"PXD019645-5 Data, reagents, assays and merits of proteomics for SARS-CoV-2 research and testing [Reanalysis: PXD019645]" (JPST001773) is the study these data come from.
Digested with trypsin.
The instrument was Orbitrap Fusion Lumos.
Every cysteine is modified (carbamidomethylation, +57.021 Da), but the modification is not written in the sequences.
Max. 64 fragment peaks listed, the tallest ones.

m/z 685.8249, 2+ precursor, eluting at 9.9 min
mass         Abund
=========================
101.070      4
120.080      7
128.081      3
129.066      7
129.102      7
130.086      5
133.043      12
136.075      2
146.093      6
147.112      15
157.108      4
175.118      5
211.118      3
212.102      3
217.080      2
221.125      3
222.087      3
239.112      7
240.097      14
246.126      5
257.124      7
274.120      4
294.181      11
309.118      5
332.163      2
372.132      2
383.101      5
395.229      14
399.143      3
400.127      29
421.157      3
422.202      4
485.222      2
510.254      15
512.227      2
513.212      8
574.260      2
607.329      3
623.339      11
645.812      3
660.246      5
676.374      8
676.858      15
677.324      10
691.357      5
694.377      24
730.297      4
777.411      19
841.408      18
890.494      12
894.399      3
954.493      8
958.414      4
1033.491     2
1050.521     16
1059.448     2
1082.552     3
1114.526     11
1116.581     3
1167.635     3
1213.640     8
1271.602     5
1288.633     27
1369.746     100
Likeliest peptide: QQCLM[Oxidation]ALDTFK
Assignment confidence: 99%
Elemental formula: C58H95N15O19S2
Calculated monoisotopic mass: 1369.6370 Da
Error: -1.3 ppm
Share of listed intensity explained: 54%
Backbone bonds with an ion: 9 of 10
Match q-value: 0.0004
Observed mass: 1369.635 Da
Order not fixed by the main ion series: none
Peak labels: y1 = 147.112, y2 = 294.181, y3 = 395.229, y4 = 510.254, y5 = 623.339, y6 = 694.377, y7 = 841.408, y8 = 954.493, y9 = 1114.526, b2 = 257.124, y1-18 = 129.102, y1-17 = 130.086, y7-64 = 777.411, y8-64 = 890.494, y9-64 = 1050.521, b2-18 = 239.112, b2-17 = 240.097, b3-18 = 399.143, b3-17 = 400.127, b4-18 = 512.227, b4-17 = 513.212, b5-17 = 660.246, b6-18 = 730.297, b8-18 = 958.414, a1 = 101.070, int. DT = 217.080, int. CL-28 = 246.126, int. CL = 274.120, int. LM[Oxidation]A = 332.163, int. CLM[Oxidation] = 421.157, imm. F = 120.080, imm. C(cam) = 133.043